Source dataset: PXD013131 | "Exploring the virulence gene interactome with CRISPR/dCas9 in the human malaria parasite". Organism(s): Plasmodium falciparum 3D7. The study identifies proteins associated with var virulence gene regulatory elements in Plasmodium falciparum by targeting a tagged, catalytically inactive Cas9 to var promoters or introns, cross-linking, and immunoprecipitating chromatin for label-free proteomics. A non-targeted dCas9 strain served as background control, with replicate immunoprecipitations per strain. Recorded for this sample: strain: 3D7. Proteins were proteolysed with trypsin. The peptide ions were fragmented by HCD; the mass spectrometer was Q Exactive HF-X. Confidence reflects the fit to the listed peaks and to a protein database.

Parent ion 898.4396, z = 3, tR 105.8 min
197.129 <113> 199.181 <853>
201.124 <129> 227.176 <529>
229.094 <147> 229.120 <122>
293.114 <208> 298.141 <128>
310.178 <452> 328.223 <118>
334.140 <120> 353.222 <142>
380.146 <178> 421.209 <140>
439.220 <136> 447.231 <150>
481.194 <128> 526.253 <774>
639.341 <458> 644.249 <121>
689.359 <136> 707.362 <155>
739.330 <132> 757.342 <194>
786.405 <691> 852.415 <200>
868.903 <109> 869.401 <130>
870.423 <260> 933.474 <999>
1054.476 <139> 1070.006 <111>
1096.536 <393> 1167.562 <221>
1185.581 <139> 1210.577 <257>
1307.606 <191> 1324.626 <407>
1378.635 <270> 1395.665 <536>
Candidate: LLTSYEYIDSIANNYFFLSEYK (confidence 0.99)
Mass error: +0.8 ppm | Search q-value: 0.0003 | Protein: High molecular weight rhoptry protein 2 (RhopH2, C0H571) | Species: Plasmodium falciparum | Observed mass: 2692.297 Da
Explained peaks:
mz,ion
310.18,y2
439.22,y3
526.25,y4
639.34,y5
786.41,y6
933.47,y7
1096.54,y8
1210.58,y9
1324.63,y10
1395.67,y11
227.18,b2
328.22,b3
707.36,b6
870.42,b7
1185.58,b10
421.21,y3-H2O
1307.61,y10-NH3
1378.64,y11-NH3
689.36,b6-H2O
852.42,b7-H2O
1167.56,b10-H2O
199.18,a2
201.12,internal-SI
229.09,internal-NN
229.12,internal-ID
293.11,internal-YE
380.15,internal-SYE
481.19,internal-TSYE